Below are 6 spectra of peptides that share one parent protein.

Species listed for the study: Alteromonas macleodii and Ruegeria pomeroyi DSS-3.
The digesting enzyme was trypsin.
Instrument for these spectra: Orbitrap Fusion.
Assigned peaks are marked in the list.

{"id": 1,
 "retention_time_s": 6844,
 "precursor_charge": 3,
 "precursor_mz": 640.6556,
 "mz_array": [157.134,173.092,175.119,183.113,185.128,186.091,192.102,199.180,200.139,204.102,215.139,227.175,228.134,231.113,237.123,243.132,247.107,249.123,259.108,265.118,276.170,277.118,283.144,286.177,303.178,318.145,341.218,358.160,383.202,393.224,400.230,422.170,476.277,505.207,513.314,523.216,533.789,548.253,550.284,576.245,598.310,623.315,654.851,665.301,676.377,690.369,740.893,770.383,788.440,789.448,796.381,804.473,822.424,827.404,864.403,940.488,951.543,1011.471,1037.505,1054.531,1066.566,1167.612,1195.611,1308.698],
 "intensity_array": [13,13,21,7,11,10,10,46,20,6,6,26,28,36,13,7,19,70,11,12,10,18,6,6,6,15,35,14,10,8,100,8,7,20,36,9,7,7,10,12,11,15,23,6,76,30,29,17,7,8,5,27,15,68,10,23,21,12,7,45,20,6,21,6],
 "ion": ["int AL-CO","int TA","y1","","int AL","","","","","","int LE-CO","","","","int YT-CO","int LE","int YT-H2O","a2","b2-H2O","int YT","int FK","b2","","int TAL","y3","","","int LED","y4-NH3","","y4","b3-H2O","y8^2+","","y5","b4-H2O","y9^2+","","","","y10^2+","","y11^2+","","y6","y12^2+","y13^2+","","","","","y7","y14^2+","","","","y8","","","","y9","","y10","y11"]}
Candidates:
1. EFYTALEDFKYLPAGR 99%
Probable co-eluting peptide: ILNLGFTEAFR, 2+, precursor 640.85. Ions: b2 227.175, b3 341.218, y3 393.224, y5 623.315, y6 770.383, y7 827.404, y8 940.488, y9 1054.531, y10 1167.612

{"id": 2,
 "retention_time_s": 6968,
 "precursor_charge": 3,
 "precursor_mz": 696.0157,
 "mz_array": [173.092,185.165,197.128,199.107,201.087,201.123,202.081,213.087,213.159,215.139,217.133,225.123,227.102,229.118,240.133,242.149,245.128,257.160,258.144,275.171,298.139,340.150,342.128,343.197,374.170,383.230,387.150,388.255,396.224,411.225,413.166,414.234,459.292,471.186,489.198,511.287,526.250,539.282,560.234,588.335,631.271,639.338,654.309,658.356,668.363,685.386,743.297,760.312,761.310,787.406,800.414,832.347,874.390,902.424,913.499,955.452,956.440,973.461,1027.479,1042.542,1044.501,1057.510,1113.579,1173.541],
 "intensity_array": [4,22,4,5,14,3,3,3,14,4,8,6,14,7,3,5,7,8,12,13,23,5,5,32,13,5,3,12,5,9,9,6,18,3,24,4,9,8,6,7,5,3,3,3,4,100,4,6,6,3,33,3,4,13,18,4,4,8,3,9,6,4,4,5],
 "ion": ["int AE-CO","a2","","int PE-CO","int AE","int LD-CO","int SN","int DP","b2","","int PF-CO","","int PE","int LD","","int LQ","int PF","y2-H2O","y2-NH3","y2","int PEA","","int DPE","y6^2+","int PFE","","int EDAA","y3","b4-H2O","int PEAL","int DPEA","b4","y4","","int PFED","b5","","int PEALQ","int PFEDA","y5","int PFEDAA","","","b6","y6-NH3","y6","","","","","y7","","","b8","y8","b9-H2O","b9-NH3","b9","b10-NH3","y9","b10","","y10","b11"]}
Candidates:
1. LVSNPFEDAAELDPEALQK 99%

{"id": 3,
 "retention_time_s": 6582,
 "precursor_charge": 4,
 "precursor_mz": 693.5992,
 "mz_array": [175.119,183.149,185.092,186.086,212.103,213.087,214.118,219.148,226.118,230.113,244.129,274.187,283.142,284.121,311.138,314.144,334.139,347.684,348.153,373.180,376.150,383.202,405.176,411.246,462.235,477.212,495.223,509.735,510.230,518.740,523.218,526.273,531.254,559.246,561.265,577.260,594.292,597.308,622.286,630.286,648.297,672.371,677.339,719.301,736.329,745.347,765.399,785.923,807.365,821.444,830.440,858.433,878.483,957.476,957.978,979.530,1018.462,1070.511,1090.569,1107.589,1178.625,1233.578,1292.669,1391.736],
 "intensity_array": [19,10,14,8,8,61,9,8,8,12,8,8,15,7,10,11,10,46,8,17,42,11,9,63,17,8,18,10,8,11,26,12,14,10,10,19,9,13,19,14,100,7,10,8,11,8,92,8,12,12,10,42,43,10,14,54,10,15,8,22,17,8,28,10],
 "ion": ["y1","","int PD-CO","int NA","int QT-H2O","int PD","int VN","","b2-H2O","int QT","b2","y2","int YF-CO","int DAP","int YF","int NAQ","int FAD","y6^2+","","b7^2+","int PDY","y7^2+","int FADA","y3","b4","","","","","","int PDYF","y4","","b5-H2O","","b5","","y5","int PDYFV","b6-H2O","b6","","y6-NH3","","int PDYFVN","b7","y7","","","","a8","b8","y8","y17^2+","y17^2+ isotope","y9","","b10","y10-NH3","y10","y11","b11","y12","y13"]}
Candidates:
1. DKFADAPLPDYFVNAQTLAPADHVR 99%

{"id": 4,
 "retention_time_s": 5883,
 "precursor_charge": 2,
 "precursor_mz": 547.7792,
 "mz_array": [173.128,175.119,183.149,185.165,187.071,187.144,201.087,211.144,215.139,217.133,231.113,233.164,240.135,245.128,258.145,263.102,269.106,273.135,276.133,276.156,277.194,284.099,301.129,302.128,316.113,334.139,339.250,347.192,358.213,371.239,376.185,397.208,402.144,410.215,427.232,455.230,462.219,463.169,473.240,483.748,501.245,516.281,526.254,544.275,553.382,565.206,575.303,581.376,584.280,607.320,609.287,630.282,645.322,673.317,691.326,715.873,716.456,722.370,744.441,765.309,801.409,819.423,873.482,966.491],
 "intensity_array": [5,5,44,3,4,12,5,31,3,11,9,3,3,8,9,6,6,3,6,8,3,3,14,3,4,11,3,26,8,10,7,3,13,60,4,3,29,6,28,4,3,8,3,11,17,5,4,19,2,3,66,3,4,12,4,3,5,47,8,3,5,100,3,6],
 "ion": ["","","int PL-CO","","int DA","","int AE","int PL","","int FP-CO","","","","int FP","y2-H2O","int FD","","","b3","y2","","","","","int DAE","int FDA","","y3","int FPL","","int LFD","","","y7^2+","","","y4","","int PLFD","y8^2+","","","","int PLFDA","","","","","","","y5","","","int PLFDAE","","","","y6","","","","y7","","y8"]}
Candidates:
1. GAFPLFDAEK 99%

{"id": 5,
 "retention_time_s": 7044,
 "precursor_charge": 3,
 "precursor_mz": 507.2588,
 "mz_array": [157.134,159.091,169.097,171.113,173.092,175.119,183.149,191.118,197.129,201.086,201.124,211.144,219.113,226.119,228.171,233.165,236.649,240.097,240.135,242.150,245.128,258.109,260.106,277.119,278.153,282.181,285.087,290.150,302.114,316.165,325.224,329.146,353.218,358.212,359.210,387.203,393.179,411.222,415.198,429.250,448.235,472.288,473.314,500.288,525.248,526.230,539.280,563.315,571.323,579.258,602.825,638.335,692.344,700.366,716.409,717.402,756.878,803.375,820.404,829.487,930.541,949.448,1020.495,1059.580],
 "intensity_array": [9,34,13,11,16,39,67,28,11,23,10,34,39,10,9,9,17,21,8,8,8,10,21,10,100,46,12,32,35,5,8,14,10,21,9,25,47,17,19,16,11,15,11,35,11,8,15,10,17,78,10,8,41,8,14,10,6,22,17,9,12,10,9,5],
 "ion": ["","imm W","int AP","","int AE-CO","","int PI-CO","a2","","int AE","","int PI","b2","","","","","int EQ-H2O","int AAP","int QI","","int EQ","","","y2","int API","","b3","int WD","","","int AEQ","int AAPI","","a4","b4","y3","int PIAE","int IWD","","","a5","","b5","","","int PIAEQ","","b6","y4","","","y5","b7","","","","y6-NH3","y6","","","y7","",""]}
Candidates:
1. FAAPIAEQIWDMK 99%

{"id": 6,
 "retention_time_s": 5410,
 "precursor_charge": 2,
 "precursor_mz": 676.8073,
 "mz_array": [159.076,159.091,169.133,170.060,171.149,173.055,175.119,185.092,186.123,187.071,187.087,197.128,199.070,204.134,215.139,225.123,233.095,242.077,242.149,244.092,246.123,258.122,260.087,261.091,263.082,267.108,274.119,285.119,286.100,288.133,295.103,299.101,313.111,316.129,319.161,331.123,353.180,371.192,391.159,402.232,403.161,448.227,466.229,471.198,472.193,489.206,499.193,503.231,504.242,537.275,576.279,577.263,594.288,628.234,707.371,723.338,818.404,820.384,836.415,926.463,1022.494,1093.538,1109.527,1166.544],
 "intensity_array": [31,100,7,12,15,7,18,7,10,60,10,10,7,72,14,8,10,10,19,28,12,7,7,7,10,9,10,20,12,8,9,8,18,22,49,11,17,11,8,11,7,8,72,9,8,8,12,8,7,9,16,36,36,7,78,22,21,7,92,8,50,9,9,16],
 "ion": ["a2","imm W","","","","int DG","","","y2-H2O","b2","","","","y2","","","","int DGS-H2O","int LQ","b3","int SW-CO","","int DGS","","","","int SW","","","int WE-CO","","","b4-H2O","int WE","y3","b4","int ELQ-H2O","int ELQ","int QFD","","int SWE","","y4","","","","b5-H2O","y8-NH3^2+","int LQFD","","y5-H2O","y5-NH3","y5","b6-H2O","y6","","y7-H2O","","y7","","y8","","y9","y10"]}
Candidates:
1. ADGSWELQFDGK 99%

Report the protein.
Vitamin B12-dependent ribonucleotide reductase (SPO3194, Q5LNK9, Ruegeria pomeroyi).

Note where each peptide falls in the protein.
FAAPIAEQIWDMK (4-16), EFYTALEDFKYLPAGR (55-70), ADGSWELQFDGK (207-218), LVSNPFEDAAELDPEALQK (289-307), GAFPLFDAEK (390-399), DKFADAPLPDYFVNAQTLAPADHVR (481-505).

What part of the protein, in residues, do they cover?
Sequence coverage is 12% (95 of 760 residues).